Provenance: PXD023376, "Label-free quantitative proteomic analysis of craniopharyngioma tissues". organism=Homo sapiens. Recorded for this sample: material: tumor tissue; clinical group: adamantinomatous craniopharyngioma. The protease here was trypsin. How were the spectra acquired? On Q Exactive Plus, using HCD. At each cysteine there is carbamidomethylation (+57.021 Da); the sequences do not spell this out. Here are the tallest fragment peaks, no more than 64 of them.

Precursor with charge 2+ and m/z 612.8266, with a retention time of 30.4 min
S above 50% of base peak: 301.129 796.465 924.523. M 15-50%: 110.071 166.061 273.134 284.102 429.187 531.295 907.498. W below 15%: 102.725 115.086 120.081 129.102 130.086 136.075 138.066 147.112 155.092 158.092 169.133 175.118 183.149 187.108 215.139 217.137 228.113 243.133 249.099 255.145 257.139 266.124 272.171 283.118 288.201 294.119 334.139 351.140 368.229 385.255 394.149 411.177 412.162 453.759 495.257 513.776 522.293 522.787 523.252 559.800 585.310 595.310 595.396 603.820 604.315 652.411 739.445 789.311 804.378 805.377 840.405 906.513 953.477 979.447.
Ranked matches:
  YHQGSGPILPR | 99%
PTMs: none; Error: -2.0 ppm; Intensity explained: 76%; Protein's organism: Homo sapiens; Residues whose order the peaks leave open: P7-I8
Matched peaks: 110.071 = imm. H | 136.075 = imm. Y | 158.092 = y1-17 | 175.118 = y1 | 255.145 = y2-17 | 266.124 = int HQ | 272.171 = y2 | 273.134 = a2 | 283.118 = b2-18 | 301.129 = b2 | 368.229 = y3-17 | 385.255 = y3 | 411.177 = b3-18 | 412.162 = b3-17 | 429.187 = b3 | 453.759 = y9-18(2+) | 522.293 = y10-18(2+) | 522.787 = y10-17(2+) | 531.295 = y10(2+) | 595.396 = y5 | 603.820 = prec-18(2+) | 604.315 = prec-17(2+) | 652.411 = y6 | 739.445 = y7 | 796.465 = y8 | 840.405 = b8 | 906.513 = y9-18 | 907.498 = y9-17 | 924.523 = y9 | 953.477 = b9